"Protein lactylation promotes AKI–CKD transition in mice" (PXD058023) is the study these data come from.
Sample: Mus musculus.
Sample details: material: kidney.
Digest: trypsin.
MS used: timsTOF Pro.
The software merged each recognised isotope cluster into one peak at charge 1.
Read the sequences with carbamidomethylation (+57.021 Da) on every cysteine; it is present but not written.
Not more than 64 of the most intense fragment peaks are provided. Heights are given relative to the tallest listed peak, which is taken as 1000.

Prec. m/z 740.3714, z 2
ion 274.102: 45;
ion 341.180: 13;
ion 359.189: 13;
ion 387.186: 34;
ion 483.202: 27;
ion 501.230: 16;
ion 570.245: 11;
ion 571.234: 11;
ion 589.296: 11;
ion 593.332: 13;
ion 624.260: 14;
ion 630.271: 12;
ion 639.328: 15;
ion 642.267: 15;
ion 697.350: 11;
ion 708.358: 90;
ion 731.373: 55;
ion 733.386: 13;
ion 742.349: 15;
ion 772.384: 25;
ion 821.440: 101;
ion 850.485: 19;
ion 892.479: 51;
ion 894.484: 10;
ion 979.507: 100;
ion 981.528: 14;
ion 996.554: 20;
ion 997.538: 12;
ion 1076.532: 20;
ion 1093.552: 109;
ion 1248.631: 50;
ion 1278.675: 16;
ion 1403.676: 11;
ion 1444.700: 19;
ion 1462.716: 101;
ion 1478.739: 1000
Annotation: 1093.552 [y9], 821.440 [y6], 979.507 [y8], 708.358 [y5], 731.373 [prec-H2O++], 892.479 [y7], 274.102 [b3], 387.186 [b4], 772.384 [b8], 1076.532 [y9-NH3], 501.230 [b5], 642.267 [b7-NH3], 593.332 [y4], 359.189 [a4], 571.234 [b6-NH3], 570.245 [b6-H2O]
Match: SDALNSAIDK[hydroxyisobutyryl]MTK
Assignment confidence: high, 90%
Chemical formula: C61H106N16O24S; Precursor error: -0.3 ppm; Bond coverage: 7 of 12; Source protein: Catenin alpha-1 (Ctnna1, P26231); Location: 361-373; Organism: Mus musculus; Observed mass: 1478.728 Da; Residues the ladder does not order: S1-A3, K10-K13